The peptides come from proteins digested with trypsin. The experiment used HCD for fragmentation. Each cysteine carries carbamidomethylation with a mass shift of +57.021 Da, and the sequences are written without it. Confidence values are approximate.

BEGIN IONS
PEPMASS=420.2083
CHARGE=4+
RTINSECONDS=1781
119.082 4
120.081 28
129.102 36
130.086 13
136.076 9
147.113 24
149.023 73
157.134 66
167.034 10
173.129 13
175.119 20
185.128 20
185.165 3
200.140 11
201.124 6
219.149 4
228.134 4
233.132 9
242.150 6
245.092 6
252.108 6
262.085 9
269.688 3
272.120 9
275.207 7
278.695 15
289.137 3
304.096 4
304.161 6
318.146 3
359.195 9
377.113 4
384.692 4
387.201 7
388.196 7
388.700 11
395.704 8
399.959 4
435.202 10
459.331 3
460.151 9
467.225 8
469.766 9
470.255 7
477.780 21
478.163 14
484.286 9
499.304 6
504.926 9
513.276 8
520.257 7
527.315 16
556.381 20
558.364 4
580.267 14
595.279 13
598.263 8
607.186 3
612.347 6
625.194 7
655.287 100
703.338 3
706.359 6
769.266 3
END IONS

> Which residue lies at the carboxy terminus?
K = lysine.

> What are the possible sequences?
#1 TCDTM(ox)VFNHPAIKK	0.99

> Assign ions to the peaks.
immonium F 120.081, y1-H2O 129.102, y1-NH3 130.086, y1 147.113, b2 262.085, y2 275.207, y5(2+) 278.695, b3 377.113, y4 459.331, b4-H2O 460.151, y8(2+) 477.780, b4 478.163, y9(2+) 527.315, y5 556.381, b5-H2O 607.186, b5 625.194

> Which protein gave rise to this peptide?
YEATS domain-containing protein 2 (YEATS2, Q9ULM3), residues 101 to 114.

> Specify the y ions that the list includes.
y1, y2, y4, y5, y8 and y9.

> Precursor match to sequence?
theoretical_mz=420.2076; error=+1.6 ppm.